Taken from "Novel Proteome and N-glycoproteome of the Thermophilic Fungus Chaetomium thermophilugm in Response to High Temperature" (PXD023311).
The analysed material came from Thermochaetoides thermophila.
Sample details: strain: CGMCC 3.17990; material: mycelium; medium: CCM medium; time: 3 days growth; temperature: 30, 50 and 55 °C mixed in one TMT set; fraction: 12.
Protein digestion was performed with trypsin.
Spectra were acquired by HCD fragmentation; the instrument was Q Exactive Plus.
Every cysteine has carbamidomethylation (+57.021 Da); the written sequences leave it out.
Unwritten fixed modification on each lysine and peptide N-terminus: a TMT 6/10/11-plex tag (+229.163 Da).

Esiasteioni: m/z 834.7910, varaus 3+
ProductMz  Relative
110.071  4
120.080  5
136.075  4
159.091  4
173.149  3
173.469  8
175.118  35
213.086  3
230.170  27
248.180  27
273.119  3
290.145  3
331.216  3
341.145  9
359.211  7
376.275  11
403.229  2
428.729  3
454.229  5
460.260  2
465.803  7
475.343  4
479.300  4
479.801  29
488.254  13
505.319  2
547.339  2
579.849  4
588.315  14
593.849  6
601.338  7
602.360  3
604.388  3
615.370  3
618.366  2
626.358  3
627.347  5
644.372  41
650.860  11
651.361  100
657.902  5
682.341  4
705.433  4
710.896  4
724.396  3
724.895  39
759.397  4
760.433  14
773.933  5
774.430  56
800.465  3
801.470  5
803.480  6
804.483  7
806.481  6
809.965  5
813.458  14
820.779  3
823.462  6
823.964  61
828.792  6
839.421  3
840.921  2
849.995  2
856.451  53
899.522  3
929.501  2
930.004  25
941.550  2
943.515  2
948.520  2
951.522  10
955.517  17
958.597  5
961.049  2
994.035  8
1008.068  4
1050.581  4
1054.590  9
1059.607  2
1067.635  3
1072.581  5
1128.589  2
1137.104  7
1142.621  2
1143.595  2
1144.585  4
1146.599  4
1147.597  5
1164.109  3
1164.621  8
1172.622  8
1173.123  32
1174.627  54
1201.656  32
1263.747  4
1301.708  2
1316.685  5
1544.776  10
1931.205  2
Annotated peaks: b7++ 651.361 | b10++ 823.964 | b9++ 774.430 | y7 856.451 | y5 644.372 | b8++ 724.895 | y1 175.118 | y10 1201.656 | b4++ 479.801 | cleaved tag 230.170 | b12++ 930.004 | y8 955.517 | b2 488.254 | y14++ 951.522 | y13 1544.776 | int. PDQ 341.145 | y9 1054.590 | b13++ 994.035 | b16++ 1164.621 | b3 601.338 | b1 359.211 | parent-H2O+++ 828.792 | b6++ 593.849 | immonium F 120.080 | b4 958.597 | y16++ 1072.581 | y11 1316.685 | int. PDQI 454.229 | y5-NH3 627.347 | int. PDQIID 682.341 | y15++ 1008.068 | y6 759.397 | b14++ 1050.581 | y7-NH3 839.421 | y5-H2O 626.358 | y7++ 428.729 | a1 331.216 | int. PD 213.086 | y2 290.145 | y2-NH3 273.119 | a2 460.260 | y3 403.229 | b7 1301.708
Putative peptide: EEIKPMDFVVPDQIIDR (confident)
Error: -3.7 ppm | Backbone bonds with an ion: 15 of 16 | Species: Chaetomium thermophilum | Neutral mass: 2501.351 Da